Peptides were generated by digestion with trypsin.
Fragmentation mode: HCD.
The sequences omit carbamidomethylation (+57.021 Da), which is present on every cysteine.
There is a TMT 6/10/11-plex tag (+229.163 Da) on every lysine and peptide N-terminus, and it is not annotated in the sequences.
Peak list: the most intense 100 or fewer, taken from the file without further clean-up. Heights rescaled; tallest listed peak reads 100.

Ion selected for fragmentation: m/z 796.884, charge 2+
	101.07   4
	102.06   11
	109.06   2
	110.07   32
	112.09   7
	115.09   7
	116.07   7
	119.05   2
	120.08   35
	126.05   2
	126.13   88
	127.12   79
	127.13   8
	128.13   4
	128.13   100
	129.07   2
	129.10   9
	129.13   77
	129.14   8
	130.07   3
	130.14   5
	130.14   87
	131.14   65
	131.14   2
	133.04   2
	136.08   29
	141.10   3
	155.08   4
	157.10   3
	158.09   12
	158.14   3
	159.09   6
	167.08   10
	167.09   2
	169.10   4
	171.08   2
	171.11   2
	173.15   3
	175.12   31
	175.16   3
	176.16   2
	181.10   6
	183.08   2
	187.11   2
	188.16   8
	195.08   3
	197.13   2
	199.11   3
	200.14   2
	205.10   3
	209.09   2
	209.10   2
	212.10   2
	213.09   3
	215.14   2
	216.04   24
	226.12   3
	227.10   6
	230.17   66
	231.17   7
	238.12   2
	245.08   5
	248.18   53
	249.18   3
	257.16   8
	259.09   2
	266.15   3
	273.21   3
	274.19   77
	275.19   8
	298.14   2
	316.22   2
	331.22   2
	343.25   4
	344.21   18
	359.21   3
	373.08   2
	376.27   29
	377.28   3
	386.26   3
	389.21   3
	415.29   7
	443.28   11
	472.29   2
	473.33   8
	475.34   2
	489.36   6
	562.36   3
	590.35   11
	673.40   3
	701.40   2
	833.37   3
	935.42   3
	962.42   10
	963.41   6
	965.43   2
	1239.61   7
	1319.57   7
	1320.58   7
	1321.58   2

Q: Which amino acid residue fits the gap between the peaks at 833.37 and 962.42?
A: The spacing comes out at 129.05. That corresponds to glutamate (E), residue mass 129.04.

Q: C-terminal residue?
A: Arginine, symbol R.

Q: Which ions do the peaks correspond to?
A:
imm E	102.06
imm R-NH3	112.09
imm F	120.08
reporter ion	126.13
reporter ion	127.12
reporter ion	127.13
reporter ion	128.13
reporter ion	128.13
reporter ion	129.13
reporter ion	129.14
reporter ion	130.14
reporter ion	130.14
reporter ion	131.14
reporter ion	131.14
imm Y	136.08
y1-NH3	158.09
y1	175.12
imm Y(ph)	216.04
tag ion	230.17
tag ion+i	231.17
y2-NH3	257.16
y2	274.19
y2+i	275.19
a1	316.22
b1	344.21
y3	389.21
a2	415.29
b2	443.28
a3	562.36
b3	590.35
b4	833.37
b5	962.42
b8	1319.57
b8+i	1320.58
b8+2i	1321.58

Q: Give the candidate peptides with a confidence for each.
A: NVFY(ph)ELEDVR
Estimated confidence: firm, 99%
Other candidates: none in contention

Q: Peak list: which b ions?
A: b1, b2, b3, b4, b5 and b8.

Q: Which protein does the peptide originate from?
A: SRC kinase signaling inhibitor 1 (Srcin1, Q9QWI6), residues 306 to 315.